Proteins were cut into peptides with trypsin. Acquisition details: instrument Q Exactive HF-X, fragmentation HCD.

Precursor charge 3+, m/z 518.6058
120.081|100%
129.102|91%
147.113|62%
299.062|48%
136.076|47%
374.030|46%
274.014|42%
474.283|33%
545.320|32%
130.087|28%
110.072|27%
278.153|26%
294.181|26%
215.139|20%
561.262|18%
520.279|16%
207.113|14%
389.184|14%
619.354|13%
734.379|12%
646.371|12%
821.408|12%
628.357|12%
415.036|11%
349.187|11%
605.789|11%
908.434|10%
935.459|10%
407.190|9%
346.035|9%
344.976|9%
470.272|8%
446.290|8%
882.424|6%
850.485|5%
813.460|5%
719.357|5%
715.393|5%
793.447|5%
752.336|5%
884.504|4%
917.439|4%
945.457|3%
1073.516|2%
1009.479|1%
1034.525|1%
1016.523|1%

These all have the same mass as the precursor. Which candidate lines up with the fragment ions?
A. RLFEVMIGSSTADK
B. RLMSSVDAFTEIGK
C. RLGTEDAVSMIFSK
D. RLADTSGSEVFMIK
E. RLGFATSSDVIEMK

E (RLGFATSSDVIEMK).

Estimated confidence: near certain
Fragment assignments: [(147.113, "y1"), (278.153, "y2"), (407.190, "y3"), (520.279, "y4"), (619.354, "y5"), (734.379, "y6"), (821.408, "y7"), (908.434, "y8"), (1009.479, "y9"), (474.283, "b4"), (545.320, "b5"), (646.371, "b6"), (935.459, "b9"), (1034.525, "b10"), (129.102, "y1-H2O"), (130.087, "y1-NH3"), (389.184, "y3-H2O"), (605.789, "y11-NH3++"), (628.357, "b6-H2O"), (715.393, "b7-H2O"), (917.439, "b9-H2O"), (1016.523, "b10-H2O"), (446.290, "a4"), (120.081, "immonium F")]